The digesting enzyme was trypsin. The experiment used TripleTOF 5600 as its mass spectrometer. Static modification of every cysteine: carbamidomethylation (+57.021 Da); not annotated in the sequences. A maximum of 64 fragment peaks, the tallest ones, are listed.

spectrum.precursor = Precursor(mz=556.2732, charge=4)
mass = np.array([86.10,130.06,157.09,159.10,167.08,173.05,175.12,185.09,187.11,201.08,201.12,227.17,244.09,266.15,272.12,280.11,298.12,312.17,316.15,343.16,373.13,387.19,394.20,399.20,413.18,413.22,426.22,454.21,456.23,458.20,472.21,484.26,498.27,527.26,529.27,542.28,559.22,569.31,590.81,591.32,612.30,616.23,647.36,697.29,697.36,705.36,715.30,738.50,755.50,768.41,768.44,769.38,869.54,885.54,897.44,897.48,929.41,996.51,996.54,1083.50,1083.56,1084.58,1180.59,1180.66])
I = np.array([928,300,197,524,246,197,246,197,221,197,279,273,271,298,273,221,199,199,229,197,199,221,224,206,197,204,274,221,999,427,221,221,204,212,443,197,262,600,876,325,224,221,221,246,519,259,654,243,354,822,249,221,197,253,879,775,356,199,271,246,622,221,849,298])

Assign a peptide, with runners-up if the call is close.
VDGAEWGVDLPSVEAQLGSHR
Confidence: 0.99
Next best: none

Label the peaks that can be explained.
y1 = 175.12, y2 = 312.17, y4 = 456.23, y5 = 569.31, y6 = 697.36, y7 = 768.41, y8 = 897.44, y9 = 996.51, y10 = 1083.56, y10 2+ = 542.28, y11 = 1180.59, y11 2+ = 590.81, y11 3+ = 394.20, y12 2+ = 647.36, b3 = 272.12, b4 = 343.16, b5 = 472.21, b7 = 715.30, b9 = 929.41, b7-H2O = 697.29, a2 = 187.11, PS-H2O internal = 167.08, PS internal = 185.09, DGA internal = 244.09, SVE internal = 316.15, PSVEAQ internal = 612.30, imm L/I = 86.10

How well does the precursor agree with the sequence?
Error in ppm: -5.7 (calculated m/z 556.2764).

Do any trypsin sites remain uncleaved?
Zero.